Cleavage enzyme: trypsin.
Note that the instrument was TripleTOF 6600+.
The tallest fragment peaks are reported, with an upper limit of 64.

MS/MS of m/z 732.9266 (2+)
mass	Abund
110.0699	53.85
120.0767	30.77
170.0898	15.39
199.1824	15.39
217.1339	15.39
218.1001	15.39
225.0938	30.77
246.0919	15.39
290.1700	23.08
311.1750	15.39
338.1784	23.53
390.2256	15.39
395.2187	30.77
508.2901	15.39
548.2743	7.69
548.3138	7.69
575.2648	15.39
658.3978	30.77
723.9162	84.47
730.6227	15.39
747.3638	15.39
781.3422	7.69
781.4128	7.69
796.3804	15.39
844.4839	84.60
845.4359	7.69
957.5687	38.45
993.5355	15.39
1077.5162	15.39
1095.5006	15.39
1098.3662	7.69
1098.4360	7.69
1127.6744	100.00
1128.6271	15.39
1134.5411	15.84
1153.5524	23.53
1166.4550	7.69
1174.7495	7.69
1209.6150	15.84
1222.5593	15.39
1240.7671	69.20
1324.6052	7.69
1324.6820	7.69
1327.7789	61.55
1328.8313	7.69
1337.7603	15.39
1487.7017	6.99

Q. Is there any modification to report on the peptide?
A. Modifications to report: none.

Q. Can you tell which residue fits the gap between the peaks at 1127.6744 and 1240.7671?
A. With a residue mass of 113.0841, leucine or isoleucine (L/I) matches the gap of 113.0927.

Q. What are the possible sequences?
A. HSIGLIWWLLAR - very high, 99%

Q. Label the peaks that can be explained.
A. y9 (1127.6744); y6 (844.4839); precursor-H2O^2 (723.9162); y10 (1240.7671); y11 (1327.7789); immonium H (110.0699); y7 (957.5687); b2 (225.0938); b7-H2O^2 (395.2187); y5 (658.3978); b3 (338.1784); b5 (508.2901); b8 (993.5355)

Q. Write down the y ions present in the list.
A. y5, y6, y7, y9, y10 and y11.

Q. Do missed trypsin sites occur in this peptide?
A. None present.